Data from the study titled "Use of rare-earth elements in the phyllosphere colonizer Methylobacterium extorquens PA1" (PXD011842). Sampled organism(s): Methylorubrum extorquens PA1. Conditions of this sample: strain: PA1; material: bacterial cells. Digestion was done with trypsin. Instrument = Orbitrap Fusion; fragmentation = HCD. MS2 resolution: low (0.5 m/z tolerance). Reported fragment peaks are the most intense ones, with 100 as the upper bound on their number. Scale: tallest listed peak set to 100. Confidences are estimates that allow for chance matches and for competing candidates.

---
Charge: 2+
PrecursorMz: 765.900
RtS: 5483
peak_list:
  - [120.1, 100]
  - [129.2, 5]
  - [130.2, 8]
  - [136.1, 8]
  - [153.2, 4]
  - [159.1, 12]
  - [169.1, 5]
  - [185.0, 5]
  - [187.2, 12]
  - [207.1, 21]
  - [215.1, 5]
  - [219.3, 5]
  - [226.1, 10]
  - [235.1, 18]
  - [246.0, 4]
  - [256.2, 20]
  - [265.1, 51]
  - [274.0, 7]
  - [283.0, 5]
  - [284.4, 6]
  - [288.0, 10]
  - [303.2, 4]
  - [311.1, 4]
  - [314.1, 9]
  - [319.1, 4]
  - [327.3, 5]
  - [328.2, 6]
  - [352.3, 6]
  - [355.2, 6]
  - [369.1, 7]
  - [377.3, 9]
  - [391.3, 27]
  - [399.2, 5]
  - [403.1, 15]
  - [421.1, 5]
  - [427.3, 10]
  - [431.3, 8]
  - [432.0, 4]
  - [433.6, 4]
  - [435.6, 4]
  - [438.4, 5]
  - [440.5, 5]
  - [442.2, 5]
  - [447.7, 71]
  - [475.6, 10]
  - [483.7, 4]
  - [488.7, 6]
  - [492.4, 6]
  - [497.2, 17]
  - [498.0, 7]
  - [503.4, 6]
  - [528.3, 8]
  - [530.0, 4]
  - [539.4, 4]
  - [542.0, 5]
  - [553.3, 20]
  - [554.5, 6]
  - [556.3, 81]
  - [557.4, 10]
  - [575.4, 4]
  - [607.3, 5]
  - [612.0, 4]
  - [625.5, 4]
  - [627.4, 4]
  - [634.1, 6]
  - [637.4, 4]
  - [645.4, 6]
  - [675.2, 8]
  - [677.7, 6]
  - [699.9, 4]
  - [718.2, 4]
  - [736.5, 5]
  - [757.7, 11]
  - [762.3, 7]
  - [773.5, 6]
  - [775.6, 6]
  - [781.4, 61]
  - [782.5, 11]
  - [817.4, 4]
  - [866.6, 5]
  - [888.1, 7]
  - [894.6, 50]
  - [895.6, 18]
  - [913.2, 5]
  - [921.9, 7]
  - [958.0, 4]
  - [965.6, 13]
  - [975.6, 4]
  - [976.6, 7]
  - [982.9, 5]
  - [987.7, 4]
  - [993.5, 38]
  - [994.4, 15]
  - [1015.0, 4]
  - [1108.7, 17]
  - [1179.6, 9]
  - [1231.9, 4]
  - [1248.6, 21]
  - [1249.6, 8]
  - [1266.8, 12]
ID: (carb)-GGRLEPQLVDASFV
Match probability: 80%
Assigned peaks: y2 265.1, y3 352.3, y6 637.4, b3 314.1, b4 427.3, b5 556.3, b7 781.4, b7++ 391.3, b8 894.6, b8++ 447.7, b9 993.5, b10 1108.7, b11 1179.6, b12 1266.8, b5-NH3 539.4, b9-NH3 976.6, b12-H2O 1248.6, a5 528.3, a8 866.6, a9 965.6, F immonium 120.1, b5 iso1 557.4, b7 iso1 782.5, b8 iso1 895.6, b9 iso1 994.4